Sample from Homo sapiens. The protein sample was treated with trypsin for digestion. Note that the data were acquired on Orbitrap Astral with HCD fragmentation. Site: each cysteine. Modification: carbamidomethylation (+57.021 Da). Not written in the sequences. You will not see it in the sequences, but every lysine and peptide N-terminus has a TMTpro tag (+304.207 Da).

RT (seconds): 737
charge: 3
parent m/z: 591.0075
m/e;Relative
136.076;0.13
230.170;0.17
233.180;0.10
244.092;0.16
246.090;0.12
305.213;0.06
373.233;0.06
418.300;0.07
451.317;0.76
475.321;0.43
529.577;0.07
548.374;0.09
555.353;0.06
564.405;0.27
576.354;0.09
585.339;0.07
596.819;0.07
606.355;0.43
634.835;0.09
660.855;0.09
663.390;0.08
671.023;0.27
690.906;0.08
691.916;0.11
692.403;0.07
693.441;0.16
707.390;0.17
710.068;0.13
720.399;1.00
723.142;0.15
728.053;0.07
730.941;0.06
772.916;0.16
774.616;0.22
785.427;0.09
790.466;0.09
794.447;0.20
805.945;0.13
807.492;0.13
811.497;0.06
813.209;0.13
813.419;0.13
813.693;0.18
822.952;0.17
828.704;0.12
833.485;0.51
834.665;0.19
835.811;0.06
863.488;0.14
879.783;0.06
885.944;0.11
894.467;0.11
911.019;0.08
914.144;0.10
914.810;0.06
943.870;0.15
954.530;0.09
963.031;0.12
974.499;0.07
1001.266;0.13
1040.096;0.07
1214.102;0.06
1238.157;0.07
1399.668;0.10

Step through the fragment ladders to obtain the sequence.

With m/z 591.0075 and charge 3+, the precursor has a neutral mass of 1770.001 Da.

The y ions, taken from the C-terminus, build up from water plus a proton (19.018):
y1 451.317: +432.299 = K(+304.21)
y2 564.405: +113.088 = L/I
y3 693.441: +129.036 = E
y4 807.492: +114.051 = N
The whole peptide (MH+) lies 963.52 above the last y ion, matching an open gap

b series, N-terminal end first, starting from the mass of a proton (1.007):
b1 418.300: +417.293 = L/I with the terminal +304.21
b2 475.321: +57.021 = G
b3 606.355: +131.034 = M
b4 720.399: +114.044 = N
b5 833.485: +113.086 = L/I

Joining the ladders at b 833.485 and y 807.492: 131.04 = M

The matching sequence is LGMNLMNELK, which has a calculated mass of 1770.003 Da. Telling L from I takes more than these masses.

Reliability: very high, 99%
Peak assignments: 451.317 [y1 +K] | 564.405 [y2 +L] | 693.441 [y3 +E] | 807.492 [y4 +N] | 418.300 [b1 +L] | 475.321 [b2 +G] | 606.355 [b3 +M] | 720.399 [b4 +N] | 833.485 [b5 +L] | 790.466 [y4-NH3] | 692.403 [a4] | 585.339 [precursor-NH3^3] | 305.213 [tag ion]